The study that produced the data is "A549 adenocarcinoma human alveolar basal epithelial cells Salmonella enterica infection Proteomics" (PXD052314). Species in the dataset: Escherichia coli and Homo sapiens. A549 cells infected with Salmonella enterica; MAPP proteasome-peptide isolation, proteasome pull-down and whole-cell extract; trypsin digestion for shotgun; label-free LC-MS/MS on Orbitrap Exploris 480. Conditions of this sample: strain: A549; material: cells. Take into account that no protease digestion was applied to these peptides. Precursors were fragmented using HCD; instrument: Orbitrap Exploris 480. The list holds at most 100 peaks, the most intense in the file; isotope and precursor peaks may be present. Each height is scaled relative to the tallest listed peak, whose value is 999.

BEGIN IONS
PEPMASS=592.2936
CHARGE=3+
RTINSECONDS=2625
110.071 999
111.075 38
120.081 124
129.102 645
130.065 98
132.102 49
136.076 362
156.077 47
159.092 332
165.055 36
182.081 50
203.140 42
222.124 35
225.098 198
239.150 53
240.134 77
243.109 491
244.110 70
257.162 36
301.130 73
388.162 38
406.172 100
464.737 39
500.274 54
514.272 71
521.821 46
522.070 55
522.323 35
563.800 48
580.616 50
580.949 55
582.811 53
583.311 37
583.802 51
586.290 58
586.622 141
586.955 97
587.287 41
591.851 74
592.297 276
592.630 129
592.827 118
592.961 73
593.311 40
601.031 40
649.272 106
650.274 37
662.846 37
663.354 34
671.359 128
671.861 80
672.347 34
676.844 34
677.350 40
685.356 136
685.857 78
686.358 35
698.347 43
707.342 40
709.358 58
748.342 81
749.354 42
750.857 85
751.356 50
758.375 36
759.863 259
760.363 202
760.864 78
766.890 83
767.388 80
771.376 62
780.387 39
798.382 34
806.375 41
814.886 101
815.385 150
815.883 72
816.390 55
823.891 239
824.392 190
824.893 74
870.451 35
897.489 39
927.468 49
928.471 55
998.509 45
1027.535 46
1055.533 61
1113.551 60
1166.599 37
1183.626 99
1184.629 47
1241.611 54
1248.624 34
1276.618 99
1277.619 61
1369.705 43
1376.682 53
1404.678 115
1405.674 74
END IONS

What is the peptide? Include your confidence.
KQTGRPEMVVGWYHS (high, 99%)

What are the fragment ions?
imm(H) 110.07, y2 243.11, imm(Y) 136.08, imm(W) 159.09, prec^3+ 592.30, y13^2+ 759.86, y14^2+ 823.89, y13^2+ iso1 760.36, y2-H2O 225.10, y14^2+ iso1 824.39, y14-NH3^2+ 815.39, prec-NH3^3+ 586.62, b12^2+ 685.36, prec^3+ iso1 592.63, b2-H2O^2+ 120.08, y5 649.27, y14-H2O^2+ 814.89, y3 406.17, b11 1183.63, prec-NH3^3+ iso1 586.96, y13-H2O^2+ 750.86, b13^2+ 766.89, y6 748.34, b13^2+ iso1 767.39, y13^2+ iso2 760.86, b12^2+ iso1 685.86, b2-NH3 240.13, y14^2+ iso2 824.89, internal YH 301.13, prec^3+ iso2 592.96, y14-NH3^2+ iso1 815.88, b9^2+ 514.27, internal GW 244.11, prec-H2O^3+ 586.29, b8 928.47, y14-NH3^2+ iso2 816.39, b2-H2O 239.15, b11-NH3^2+ 583.80, y13-H2O^2+ iso1 751.36, b10^2+ 563.80, b11 iso1 1184.63, b9 1027.54, b12 1369.71, prec-NH3^3+ iso2 587.29, b12-NH3^2+ iso1 677.35, b8^2+ 464.74, y3-H2O 388.16, imm(H) iso1 111.08, y5 iso1 650.27, b11-NH3 1166.60, b13-NH3^2+ 758.38, b2 257.16, b12^2+ iso2 686.36, b12-NH3^2+ 676.84

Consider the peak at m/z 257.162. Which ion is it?
m/z 257.162 is assigned as b2, that is, the first 2 residues (KQ), charge 1+.

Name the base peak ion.
Peak at m/z 110.071, assigned imm(H): the immonium ion of histidine.

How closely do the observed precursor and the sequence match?
Calc. m/z 592.2946, error -1.7 ppm.

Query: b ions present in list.
b2, b8, b9, b10, b11, b12 and b13.